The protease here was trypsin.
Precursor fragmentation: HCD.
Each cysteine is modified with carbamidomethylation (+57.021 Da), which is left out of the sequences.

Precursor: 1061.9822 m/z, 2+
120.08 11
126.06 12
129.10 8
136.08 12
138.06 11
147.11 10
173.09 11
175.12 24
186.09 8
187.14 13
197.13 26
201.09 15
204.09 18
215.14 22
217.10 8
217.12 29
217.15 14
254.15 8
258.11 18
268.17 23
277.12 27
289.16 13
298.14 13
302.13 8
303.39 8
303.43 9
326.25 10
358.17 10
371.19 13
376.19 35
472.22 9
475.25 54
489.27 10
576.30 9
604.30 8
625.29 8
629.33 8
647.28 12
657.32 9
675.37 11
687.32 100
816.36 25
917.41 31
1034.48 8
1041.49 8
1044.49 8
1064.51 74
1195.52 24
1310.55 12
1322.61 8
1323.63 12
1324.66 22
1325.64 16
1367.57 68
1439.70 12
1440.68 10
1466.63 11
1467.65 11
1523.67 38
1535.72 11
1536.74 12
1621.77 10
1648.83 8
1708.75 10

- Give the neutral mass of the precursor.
  (m/z − 1.00728) × 2 = 2121.950 Da.

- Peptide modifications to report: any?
  No modification to report.

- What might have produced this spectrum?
  ITAEGQGVGDMFTEPDWNR, probability 99%

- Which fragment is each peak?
  imm. F 120.08
TA internal 173.09
y1 175.12
GQ internal 186.09
a2 187.14
b2-H2O 197.13
AE internal 201.09
b2 215.14
AEG internal 258.11
b3-H2O 268.17
y2 289.16
TAE internal 302.13
y3 475.25
a7 629.33
b7 657.32
y5 687.32
y6 816.36
y7 917.41
y9 1195.52
y10 1310.55
y11 1367.57
y12 1466.63
y13 1523.67
y15 1708.75